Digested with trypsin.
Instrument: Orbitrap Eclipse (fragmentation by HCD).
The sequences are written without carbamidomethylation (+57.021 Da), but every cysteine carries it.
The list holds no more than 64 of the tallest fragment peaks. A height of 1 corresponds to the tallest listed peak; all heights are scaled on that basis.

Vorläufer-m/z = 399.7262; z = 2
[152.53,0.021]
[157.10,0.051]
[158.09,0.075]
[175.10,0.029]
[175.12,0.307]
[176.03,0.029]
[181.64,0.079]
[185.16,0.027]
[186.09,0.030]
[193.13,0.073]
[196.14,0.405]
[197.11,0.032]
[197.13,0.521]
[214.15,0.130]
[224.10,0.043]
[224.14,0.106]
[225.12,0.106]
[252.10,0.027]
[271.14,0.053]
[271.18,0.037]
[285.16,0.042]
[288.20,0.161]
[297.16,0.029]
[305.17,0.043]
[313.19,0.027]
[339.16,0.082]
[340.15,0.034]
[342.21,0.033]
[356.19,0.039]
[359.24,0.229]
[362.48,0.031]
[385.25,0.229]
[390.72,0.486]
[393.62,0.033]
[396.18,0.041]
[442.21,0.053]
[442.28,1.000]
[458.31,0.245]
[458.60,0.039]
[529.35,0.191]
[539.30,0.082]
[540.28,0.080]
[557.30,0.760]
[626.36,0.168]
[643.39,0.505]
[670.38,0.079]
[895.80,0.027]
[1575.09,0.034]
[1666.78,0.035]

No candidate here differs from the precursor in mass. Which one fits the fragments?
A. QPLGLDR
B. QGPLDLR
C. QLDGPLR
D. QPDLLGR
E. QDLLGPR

Option C.

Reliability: 99%
Fragment assignments: 158.09 is y1-17, 175.12 is y1, 214.15 is a2, 224.14 is b2-18, 225.12 is b2-17, 271.18 is y2-17, 288.20 is y2, 339.16 is b3-18, 340.15 is b3-17, 385.25 is y3, 390.72 is parent-18^2, 396.18 is b4-18, 442.28 is y4, 557.30 is y5, 670.38 is y6